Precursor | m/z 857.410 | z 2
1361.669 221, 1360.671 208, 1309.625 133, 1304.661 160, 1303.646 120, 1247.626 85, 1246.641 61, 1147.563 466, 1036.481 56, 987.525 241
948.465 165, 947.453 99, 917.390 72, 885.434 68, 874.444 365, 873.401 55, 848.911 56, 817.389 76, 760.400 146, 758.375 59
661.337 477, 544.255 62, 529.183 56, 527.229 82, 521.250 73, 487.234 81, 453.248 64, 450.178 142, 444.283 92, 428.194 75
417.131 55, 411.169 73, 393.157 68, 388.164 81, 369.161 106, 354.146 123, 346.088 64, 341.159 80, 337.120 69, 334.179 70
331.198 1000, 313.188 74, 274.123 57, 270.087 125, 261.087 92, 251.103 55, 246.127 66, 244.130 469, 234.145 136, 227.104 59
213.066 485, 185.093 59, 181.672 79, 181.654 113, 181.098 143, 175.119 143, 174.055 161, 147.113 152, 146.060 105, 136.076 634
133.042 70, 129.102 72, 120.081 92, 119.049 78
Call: YW(kyn)GGVC(cam)LNVGC(cam)IPSK
Confidence in the match: 90%
Mods: oxidation to kynurenine on W2, carbamidomethylation on C6 and carbamidomethylation on C11
Chemical formula: C75H116N20O22S2
Explained intensity: 57%
Cleavages seen: 12 of 14
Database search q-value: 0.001
Protein: Dihydrolipoyl dehydrogenase (lpdC, P9WHH9)
Position in protein: 36-50
Annotation: y1 147.113, y2 234.145, y3 331.198, y4 444.283, y6 661.337, y7 760.400, y8 874.444, y9 987.525, y10 1147.563, y11 1246.641, y12 1303.646, y13 1360.671, b2 354.146, b3 411.169, y1-H2O 129.102, y3-H2O 313.188, b3-H2O 393.157, b4-H2O 450.178, internal PS 185.093, internal C(cam)L-CO 246.127, internal C(cam)L 274.123, internal C(cam)LN 388.164, internal GC(cam)IP 428.194, internal VC(cam)LN 487.234, imm(C(cam)) 133.042, imm(Y) 136.076, y13 isotope 1361.669

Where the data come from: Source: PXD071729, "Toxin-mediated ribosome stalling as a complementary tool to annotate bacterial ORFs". The sample was prepared from Mycobacterium tuberculosis H37Rv. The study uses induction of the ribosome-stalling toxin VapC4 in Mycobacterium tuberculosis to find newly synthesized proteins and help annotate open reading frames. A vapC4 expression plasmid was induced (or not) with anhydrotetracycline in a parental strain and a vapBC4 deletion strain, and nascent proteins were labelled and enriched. Cleavage enzyme: trypsin. Instrument of acquisition: Orbitrap Eclipse.